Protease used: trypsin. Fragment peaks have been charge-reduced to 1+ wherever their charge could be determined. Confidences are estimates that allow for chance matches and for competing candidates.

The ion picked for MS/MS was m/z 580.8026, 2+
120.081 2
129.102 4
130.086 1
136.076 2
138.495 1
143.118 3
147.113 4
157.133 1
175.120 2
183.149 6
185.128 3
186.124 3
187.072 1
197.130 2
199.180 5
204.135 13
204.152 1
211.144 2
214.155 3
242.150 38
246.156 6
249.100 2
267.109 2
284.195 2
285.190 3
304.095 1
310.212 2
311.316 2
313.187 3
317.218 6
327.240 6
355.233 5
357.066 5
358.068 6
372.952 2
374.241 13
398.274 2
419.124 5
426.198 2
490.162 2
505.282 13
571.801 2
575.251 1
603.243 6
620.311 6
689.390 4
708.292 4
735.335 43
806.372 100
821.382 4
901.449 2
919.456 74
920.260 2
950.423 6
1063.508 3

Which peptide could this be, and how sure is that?
AGILADDMGLGK (99%)

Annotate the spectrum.
129.102 [y1-18]; 130.086 [y1-17]; 147.113 [y1]; 157.133 [int. LA-28]; 185.128 [int. LA]; 186.124 [y2-18]; 187.072 [int. AD]; 204.135 [y2]; 214.155 [a3]; 242.150 [b3]; 284.195 [int. GIL]; 304.095 [int. DMG]; 317.218 [y3]; 327.240 [a4]; 355.233 [b4]; 374.241 [y4]; 419.124 [int. DDMG]; 505.282 [y5]; 571.801 [parent-18^2+]; 620.311 [y6]; 735.335 [y7]; 806.372 [y8]; 901.449 [y9-18]; 919.456 [y9]